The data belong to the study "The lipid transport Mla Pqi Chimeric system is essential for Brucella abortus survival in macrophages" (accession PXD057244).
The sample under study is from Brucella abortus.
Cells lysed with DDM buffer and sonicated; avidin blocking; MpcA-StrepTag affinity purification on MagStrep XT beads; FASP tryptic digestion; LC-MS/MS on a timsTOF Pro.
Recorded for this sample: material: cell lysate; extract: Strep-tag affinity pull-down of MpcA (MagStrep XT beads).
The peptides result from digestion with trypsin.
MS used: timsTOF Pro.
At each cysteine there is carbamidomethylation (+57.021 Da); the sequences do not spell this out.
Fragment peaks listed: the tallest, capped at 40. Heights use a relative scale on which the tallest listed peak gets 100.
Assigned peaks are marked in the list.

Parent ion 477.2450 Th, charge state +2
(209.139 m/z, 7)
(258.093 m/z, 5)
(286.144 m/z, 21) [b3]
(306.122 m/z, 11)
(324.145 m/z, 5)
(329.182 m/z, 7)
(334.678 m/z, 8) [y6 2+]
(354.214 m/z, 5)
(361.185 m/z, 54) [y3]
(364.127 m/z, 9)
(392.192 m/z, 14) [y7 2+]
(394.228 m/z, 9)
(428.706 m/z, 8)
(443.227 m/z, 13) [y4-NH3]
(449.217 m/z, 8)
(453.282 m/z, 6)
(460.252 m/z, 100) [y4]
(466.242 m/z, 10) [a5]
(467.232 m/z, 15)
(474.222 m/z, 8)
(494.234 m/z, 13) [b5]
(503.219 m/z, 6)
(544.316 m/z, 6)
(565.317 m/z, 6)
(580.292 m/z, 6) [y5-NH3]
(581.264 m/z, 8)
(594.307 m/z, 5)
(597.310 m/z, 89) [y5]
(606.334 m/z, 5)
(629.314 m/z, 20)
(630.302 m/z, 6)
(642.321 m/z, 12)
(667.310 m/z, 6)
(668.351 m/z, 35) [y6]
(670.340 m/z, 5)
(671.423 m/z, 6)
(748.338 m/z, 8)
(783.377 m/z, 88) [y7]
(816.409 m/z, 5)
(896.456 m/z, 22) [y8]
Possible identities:
- GLDAHVGER (very high)
Elemental formula: C39H64N14O14; Precursor error: +2.9 ppm; Matched intensity: 69%; Bond coverage: 6 of 8; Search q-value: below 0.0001; Protein match: ABC transporter, ATP-binding protein (BruAb1_1534, F8WJR9); Stretches of unproven order: G7-R9